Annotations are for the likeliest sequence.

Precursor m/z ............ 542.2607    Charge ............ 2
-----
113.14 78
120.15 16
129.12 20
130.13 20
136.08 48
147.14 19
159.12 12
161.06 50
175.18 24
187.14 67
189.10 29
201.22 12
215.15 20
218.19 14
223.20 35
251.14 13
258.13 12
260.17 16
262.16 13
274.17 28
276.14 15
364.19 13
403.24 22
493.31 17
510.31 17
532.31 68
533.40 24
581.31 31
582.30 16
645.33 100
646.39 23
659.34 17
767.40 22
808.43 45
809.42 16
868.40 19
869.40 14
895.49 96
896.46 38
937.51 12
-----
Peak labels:
- y1, 175.18
- y2, 274.17
- y3, 403.24
- y4, 532.31
- y5, 645.33
- y6, 808.43
- y7, 895.49
- b2, 189.10
- b3, 276.14
- b3-H2O, 258.13
- a2, 161.06
- immonium Y, 136.08
- y5 M+1, 646.39
- y6 M+1, 809.42
- y7 M+1, 896.46
Sequence: GMSYLEEVR
Estimated confidence: near certain
Molecular formula: C46H74N12O16S | Calculated monoisotopic mass: 1082.5066 Da | Share of listed intensity explained: 52% | Bonds covered: 7 of 8 | Stretches of unproven order: G1-M2

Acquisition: The sample comes from Mus musculus. Recorded for this sample: material: pancreatic cancer cells; genotype: wild type (parental); extract: cell surface biotinylation enrichment. Digestion protease: trypsin. The instrument in this experiment was Orbitrap Fusion Lumos; ions were fragmented by HCD. Expect fragment mass errors of up to 0.5 m/z.